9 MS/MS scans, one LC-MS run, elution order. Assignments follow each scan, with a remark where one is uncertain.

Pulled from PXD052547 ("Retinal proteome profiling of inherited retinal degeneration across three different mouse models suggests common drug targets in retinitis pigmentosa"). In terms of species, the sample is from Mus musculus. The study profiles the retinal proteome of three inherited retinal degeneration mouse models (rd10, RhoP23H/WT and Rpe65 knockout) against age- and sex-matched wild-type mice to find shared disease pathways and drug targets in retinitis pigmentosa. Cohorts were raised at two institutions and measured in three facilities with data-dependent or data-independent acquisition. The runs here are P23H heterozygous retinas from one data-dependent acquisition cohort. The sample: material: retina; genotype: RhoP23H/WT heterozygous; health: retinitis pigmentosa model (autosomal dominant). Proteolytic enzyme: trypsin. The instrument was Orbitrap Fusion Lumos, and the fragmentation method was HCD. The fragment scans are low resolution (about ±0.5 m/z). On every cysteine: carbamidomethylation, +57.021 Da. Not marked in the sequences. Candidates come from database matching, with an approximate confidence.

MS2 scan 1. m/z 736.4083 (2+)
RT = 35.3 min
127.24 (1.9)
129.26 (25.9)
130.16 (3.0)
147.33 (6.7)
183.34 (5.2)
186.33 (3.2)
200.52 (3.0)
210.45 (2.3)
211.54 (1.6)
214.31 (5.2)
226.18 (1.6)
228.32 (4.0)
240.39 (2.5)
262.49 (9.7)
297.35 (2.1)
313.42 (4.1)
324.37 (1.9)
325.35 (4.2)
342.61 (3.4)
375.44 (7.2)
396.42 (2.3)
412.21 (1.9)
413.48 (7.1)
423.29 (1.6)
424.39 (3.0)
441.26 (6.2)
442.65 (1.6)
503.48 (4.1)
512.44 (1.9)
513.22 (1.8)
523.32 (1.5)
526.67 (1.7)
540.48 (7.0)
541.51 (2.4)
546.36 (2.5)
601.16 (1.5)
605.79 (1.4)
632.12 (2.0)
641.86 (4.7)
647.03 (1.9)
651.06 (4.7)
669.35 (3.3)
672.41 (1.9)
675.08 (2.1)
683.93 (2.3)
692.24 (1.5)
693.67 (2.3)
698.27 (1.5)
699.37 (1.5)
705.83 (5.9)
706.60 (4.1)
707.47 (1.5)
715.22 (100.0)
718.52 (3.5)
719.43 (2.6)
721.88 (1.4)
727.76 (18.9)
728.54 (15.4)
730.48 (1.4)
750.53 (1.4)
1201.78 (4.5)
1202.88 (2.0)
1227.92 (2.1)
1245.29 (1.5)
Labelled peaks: y1-H2O (129.26) | y1 (147.33) | a2 (200.52) | b2-H2O (210.45) | b2 (228.32) | y2 (262.49) | b3-NH3 (325.35) | y3 (375.44) | a4 (413.48) | b4-NH3 (424.39) | b4 (441.26) | b5 (540.48) | b5 13C (541.51) | y4 (546.36) | precursor-H2O 2+ (727.76) | y10-NH3 (1227.92)
Possible sequences:
  KVNVVEQEK(+43.01)IDK (good, 90%)
Monoisotopic mass: 1470.8042 Da
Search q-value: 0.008
Measured neutral mass: 1470.802 Da
Residues whose order the peaks leave open: K1-V2, N3-V4, E6-E8

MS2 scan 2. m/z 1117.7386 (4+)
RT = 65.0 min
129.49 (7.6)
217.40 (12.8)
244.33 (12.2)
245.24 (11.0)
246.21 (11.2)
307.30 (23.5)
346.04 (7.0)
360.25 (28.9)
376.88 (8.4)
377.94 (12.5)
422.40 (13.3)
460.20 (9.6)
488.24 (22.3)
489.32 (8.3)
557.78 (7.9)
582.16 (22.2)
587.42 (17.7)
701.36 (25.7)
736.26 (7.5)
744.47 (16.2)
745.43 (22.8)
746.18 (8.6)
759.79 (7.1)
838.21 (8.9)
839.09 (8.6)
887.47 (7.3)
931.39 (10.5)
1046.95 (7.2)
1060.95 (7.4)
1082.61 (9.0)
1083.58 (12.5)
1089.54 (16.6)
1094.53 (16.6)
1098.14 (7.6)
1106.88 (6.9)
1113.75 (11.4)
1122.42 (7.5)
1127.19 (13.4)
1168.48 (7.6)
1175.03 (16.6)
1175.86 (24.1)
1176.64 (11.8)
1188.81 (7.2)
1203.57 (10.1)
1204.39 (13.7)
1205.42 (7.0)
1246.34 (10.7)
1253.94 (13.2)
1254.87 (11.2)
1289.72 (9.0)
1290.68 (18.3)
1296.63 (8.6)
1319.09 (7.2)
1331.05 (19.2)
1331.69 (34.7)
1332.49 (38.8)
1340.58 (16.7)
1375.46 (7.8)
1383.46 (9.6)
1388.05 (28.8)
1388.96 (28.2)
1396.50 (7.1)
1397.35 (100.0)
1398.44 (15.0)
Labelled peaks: b3 (244.33) | y2 (307.30) | y3 (422.40) | y7 2+ (488.24) | b13 2+ (744.47) | y5 (745.43) | y8 (1089.54) | b30 3+ (1127.19) | b20 2+ (1175.03) | b21 2+ or b32 3+ (1203.57) | b23 2+ (1289.72) | b24 2+ (1340.58) | b36 3+ or b25-H2O 2+ (1388.05)
Possible sequences:
  GVSLSNHHFYEESKPFTCLDGTATIPFDQVNDDYCDCK selected as M+1 (fair, 65%)
  GVSLSN(+0.98)HHFYEESKPFTCLDGTATIPFDQVNDDYCDCK (speculative, 15%)
  GVSLSNHHFYEESKPFTCLDGTATIPFDQ(+0.98)VNDDYCDCK (speculative, 5%)
Measured neutral mass: 4466.925 Da (M+1 peak)

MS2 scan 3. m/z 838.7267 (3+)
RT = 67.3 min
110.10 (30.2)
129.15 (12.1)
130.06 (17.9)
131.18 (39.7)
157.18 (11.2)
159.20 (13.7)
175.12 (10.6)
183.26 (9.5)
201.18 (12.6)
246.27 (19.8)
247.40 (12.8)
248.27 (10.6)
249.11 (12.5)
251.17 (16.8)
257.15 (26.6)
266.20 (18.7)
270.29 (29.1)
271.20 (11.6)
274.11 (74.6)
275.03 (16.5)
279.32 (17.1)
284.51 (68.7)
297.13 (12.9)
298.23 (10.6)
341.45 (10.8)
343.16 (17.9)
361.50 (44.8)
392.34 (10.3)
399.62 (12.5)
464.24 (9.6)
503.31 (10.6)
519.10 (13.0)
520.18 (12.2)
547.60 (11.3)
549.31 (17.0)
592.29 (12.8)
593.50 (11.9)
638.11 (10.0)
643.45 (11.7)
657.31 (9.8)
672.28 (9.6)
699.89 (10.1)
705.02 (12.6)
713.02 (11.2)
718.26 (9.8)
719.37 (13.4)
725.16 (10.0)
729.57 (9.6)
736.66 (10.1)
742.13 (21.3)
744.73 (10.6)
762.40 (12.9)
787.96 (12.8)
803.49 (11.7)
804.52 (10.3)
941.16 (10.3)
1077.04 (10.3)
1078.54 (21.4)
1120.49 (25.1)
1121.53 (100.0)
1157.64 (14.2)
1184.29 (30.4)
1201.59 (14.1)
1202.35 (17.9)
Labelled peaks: imm(H) (110.10) | imm(W) (159.20) | y4 2+ (249.11) | y2 (284.51) | b3 (361.50) | b4 (547.60) | b6-H2O (729.57) | b20 2+ (1184.29)
Possible sequences:
  ICSWSLDMLSHPQDSMELVHK selected as M+1 (fair, 65%)
Measured neutral mass: 2513.158 Da (M+1 peak)

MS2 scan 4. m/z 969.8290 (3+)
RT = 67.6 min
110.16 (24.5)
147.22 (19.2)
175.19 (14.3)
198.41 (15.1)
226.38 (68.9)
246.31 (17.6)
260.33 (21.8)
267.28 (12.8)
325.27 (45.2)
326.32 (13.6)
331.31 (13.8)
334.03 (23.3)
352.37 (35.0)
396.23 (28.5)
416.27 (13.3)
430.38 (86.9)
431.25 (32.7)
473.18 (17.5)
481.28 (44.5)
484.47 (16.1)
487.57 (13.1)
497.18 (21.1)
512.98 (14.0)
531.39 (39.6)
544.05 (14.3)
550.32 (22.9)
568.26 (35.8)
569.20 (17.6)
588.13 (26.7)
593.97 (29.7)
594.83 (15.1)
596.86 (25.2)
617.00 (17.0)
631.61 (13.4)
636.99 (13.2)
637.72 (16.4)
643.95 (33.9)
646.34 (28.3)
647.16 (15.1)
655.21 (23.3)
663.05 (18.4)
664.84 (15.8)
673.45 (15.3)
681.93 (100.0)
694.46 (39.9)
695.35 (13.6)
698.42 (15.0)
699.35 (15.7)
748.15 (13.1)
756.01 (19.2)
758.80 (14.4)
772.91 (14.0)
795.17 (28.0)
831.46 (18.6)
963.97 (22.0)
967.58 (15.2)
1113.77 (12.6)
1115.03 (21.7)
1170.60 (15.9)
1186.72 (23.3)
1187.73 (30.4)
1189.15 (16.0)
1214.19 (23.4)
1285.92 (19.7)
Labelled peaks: imm(H) (110.16) | y1 (147.22) | y2 (246.31) | b3 (352.37) | y7 2+ (416.27) | y4 (430.38) | y4 13C (431.25) | b4 (481.28) | b9 2+ (484.47) | y5 (531.39) | b5-H2O (550.32) | b5 (568.26) | b5 13C (569.20) | y10 2+ (593.97) | b11 2+ (596.86) | b12 2+ (646.34) | b13 2+ (681.93) | y6 (694.46) | y6 13C (695.35) | y13 2+ (772.91) | y7 (831.46) | b9 (967.58) | y20 2+ (1113.77) | y10 (1186.72) | y11 (1285.92)
Possible sequences:
  VDHESLNATPQVAMQVLEIHYTPSVK selected as M+1 (fair, 70%)
  VDHESLNATPQVAMQ(+0.98)VLEIHYTPSVK (speculative, 15%)
Species: Mus musculus
Measured neutral mass: 2906.465 Da (M+1 peak)

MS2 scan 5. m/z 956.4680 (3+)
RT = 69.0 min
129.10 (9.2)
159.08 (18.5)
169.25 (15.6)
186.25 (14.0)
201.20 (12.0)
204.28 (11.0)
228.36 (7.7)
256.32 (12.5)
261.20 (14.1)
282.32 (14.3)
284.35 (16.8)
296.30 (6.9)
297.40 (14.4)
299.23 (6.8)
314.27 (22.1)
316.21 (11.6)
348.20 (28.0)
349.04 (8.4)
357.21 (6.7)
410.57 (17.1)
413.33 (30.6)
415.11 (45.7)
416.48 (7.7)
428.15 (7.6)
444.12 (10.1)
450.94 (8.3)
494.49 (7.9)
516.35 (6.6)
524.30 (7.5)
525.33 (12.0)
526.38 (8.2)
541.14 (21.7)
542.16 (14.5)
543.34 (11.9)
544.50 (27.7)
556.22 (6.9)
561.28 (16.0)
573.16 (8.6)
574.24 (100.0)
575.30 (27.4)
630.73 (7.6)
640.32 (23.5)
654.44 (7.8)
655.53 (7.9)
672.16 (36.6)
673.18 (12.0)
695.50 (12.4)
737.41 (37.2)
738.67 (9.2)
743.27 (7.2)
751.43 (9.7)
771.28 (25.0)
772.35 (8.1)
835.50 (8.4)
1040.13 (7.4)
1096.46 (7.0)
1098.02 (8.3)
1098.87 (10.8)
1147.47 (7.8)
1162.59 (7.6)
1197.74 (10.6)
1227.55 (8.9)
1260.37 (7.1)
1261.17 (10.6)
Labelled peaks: y1-H2O (129.10) | imm(W) (159.08) | a2 (201.20) | y2 (204.28) | y3 (261.20) | y4 (348.20) | b3 (415.11) | y9 2+ (494.49) | a4 (516.35) | y6-H2O (556.22) | y6 (574.24) | y6 13C (575.30) | y12 2+ (630.73) | b5-H2O (654.44) | b5 (672.16) | b5 13C (673.18) | y7 (737.41) | y14 2+ (751.43) | b6 (771.28) | b6 13C (772.35) | y16 2+ (835.50) | y21 2+ (1098.02) | b20 2+ (1147.47) | y22 2+ (1162.59) | b10 (1197.74)
Possible sequences:
  MPWEQVQGQLPALQDTGHLYPESGGK selected as M+1 (fair, 80%)
Measured neutral mass: 2866.382 Da (M+1 peak)

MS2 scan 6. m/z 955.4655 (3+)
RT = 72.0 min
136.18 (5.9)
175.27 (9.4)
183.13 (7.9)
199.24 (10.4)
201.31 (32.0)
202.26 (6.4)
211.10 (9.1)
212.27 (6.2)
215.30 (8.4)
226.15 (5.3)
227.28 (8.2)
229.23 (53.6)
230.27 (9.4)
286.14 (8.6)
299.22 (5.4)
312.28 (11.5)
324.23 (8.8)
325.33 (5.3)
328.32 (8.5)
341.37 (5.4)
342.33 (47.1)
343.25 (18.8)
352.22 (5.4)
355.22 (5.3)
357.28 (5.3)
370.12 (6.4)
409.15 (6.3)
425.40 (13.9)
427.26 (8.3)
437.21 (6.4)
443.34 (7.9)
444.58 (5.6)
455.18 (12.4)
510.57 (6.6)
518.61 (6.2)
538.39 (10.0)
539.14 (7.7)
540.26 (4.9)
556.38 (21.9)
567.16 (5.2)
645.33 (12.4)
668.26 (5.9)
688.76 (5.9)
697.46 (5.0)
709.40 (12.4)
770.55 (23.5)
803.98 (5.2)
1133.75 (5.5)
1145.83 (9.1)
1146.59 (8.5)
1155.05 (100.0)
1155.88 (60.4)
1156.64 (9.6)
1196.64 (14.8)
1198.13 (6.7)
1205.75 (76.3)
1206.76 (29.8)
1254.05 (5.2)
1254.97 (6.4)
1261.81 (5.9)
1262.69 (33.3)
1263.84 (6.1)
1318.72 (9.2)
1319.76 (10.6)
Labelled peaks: imm(Y) (136.18) | y1 (175.27) | a2 (201.31) | b2-H2O (211.10) | b2 (229.23) | y2 (312.28) | b3-H2O (324.23) | b3 (342.33) | y3 (425.40) | y9 2+ (518.61) | b5-H2O (538.39) | b5 (556.38) | y5 (645.33) | y22 3+ (770.55) | y22 2+ (1155.05) | y23-H2O 2+ (1196.64) | y23 2+ (1205.75) | y25 2+ (1318.72)
Possible sequences:
  EVIITPN(+0.98)SAWGGEGSLGCGIGYGYLHR (speculative, 35%)
Measured neutral mass: 2863.375 Da

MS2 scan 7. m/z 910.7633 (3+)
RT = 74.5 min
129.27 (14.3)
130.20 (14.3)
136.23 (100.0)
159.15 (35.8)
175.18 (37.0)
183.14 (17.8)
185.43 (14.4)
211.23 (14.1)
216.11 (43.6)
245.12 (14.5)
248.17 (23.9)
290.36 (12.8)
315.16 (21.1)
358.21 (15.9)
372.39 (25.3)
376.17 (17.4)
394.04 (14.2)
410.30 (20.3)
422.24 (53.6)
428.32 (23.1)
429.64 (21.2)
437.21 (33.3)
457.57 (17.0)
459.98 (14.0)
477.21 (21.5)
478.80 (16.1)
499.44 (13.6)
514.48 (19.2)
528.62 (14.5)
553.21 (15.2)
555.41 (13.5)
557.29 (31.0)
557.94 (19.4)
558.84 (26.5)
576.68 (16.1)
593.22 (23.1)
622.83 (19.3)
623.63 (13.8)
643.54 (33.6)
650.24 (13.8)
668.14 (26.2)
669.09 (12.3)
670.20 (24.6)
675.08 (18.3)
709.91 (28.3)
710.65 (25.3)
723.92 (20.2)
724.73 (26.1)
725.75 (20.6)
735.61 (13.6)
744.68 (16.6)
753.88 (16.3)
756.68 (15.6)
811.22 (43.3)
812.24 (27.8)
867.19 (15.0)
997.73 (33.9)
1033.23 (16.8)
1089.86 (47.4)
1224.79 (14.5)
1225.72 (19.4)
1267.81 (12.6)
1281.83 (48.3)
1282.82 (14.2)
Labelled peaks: imm(Y) (136.23) | imm(W) (159.15) | y1 (175.18) | b2 (216.11) | y2 (290.36) | b3 (315.16) | b4 (372.39) | y3 (437.21) | b9 2+ (478.80) | y7 2+ (499.44) | b10 2+ (528.62) | b11 2+ (593.22) | b12 2+ (643.54) | b14-H2O 2+ (744.68) | b17 2+ (867.19) | y7 (997.73) | y10 (1224.79) | y11 (1281.83) | y11 13C (1282.82)
Possible sequences:
  SQVGYHQVGVETYGGGIWSTWFDR selected as M+1 (fair, 75%)
  SQVGYHQ(+0.98)VGVETYGGGIWSTWFDR (speculative, 10%)
Measured neutral mass: 2729.268 Da (M+1 peak)

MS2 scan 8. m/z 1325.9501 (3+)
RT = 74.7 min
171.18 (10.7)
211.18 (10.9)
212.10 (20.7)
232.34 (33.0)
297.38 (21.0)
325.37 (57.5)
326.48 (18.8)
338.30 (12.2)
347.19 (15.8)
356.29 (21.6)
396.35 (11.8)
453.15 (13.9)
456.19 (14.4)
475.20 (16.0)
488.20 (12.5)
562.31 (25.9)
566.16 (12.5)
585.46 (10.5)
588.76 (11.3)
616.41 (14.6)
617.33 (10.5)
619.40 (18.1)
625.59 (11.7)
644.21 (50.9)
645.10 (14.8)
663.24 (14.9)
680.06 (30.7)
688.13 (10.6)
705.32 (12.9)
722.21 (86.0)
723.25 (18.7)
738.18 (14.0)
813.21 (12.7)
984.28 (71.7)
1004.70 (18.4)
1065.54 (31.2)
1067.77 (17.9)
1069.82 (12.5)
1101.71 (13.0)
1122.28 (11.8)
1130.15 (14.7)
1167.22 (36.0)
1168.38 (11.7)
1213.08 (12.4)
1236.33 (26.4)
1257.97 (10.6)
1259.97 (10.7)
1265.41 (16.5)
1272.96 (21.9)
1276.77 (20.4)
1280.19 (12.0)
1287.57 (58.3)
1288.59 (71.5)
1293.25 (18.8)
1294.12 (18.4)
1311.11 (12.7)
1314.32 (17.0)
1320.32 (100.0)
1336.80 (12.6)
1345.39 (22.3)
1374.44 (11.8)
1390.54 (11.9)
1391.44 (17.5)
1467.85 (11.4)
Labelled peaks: b2 (171.18) | y2 (232.34) | y3 (347.19) | y4 (475.20) | y5 (562.31) | y13 2+ (644.21) | y14 2+ (688.13) | y6-NH3 (705.32) | y6 (722.21) | y6 13C (723.25) | y20 2+ (984.28) | y22 2+ (1130.15) | b21 2+ (1167.22) | y24-H2O 2+ or y35 3+ (1236.33) | b12 (1276.77) | y13 (1287.57) | precursor-H2O 3+ (1320.32) | b25 2+ (1345.39) | b13 (1390.54)
Possible sequences:
  GLVPLHWADDDGNPTEQYPLNPN(+0.98)GSPGGIAGICSQDGR (tentative, 45%)
  GLVPLHWADDDGNPTEQYPLNPNGSPGGIAGICSQDGR selected as M+1 (speculative, 20%)
  GLVPLHWADDDGNPTEQYPLN(+0.98)PNGSPGGIAGICSQDGR (speculative, 5%)
  GLVPLHWADDDGN(+0.98)PTEQYPLNPNGSPGGIAGICSQDGR (speculative, 5%)
Measured neutral mass: 3974.828 Da

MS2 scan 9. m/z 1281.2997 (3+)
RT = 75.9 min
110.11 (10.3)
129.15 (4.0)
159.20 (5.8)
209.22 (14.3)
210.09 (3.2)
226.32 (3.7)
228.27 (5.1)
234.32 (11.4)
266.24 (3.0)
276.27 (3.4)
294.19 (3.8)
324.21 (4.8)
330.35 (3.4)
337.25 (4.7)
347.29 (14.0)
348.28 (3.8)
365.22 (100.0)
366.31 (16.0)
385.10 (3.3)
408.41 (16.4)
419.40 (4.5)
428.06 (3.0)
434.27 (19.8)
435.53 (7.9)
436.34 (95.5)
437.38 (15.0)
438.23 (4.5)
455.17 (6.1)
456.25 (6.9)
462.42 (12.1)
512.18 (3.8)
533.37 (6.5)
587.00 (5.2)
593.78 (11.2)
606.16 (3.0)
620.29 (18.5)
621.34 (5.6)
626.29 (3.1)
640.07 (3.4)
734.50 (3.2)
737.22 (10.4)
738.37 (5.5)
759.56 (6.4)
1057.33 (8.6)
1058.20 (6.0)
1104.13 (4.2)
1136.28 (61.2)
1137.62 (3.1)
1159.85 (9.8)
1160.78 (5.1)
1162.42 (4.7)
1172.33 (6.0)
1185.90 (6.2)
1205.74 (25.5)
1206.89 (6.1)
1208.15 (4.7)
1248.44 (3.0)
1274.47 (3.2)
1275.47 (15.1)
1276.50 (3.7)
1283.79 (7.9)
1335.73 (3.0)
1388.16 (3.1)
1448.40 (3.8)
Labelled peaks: imm(H) (110.11) | y1-H2O (129.15) | imm(W) (159.20) | b2 (228.27) | y2 (234.32) | y3-NH3 (330.35) | a3 (337.25) | y3 (347.29) | b3 (365.22) | b3 13C (366.31) | a4 (408.41) | y4 (434.27) | b4 (436.34) | b4 13C (437.38) | b11 2+ (587.00) | y11 2+ (593.78) | y6 (620.29) | y6 13C (621.34) | b7 (759.56) | y31 3+ (1136.28) | y32 3+ or b32-H2O 3+ (1159.85) | y11 (1185.90) | y33 3+ (1205.74) | y12-NH3 (1283.79)
Possible sequences:
  VQHAPPEMGPQPSAEASWQFFMSDKPLNLSVSLSK selected as M+1 (tentative, 45%)
  VQHAPPEMGPQPSAEASWQ(+0.98)FFMSDKPLNLSVSLSK (speculative, 30%)
Measured neutral mass: 3840.877 Da (M+1 peak)